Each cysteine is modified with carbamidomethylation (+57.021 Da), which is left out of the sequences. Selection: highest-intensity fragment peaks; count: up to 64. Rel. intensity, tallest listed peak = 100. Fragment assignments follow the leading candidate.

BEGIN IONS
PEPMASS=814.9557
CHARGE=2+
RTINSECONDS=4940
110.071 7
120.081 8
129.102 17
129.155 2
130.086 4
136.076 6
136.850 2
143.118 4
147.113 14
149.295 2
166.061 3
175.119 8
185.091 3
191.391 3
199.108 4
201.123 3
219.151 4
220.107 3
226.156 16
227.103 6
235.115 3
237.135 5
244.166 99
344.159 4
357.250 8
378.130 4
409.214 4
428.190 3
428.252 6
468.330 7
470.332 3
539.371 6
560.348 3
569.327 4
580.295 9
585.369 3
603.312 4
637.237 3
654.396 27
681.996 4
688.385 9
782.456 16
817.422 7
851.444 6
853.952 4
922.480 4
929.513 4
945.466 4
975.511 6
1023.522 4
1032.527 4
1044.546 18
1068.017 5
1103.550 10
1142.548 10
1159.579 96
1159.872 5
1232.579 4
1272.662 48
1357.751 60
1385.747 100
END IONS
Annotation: y1 +K at 147.11, y2 +P at 244.17, y3 +L at 357.25, y4 +L at 470.33, y5 +D at 585.37, y8 +QFD at 975.51, b4 at 468.33, b5 +A at 539.37, b6 +D at 654.40, b7 +Q at 782.46, b8 +F at 929.51, b9 +D at 1044.55, b10 +D at 1159.58, b10^2 at 580.30, b11 +L at 1272.66, b12 +L at 1385.75, y1-H2O at 129.10, y1-NH3 at 130.09, y2-H2O at 226.16, b10-NH3 at 1142.55, a12 at 1357.75, internal-FDD at 378.13, imm. F at 120.08
Sequence: RVLVADQFDDLLPK [99%]
Mods: none
Elemental formula: C74H121N19O22
Monoisotopic mass: 1627.8934 Da
Intensity explained: 78%
Bond coverage: 10 of 13
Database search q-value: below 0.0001
Source protein: Heat shock protein 90, putative (TGME49_244560, A0A125YHZ8)
Protein's organism: Toxoplasma gondii
Neutral mass: 1627.897 Da
Residues whose order the peaks leave open: R1-V4

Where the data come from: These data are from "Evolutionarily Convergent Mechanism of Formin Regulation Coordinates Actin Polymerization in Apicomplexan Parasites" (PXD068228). The material is from Toxoplasma gondii ME49. Sample conditions: strain: ME49; extract: in-gel tryptic digest. Proteins were proteolysed with trypsin. Data acquired on Orbitrap Eclipse.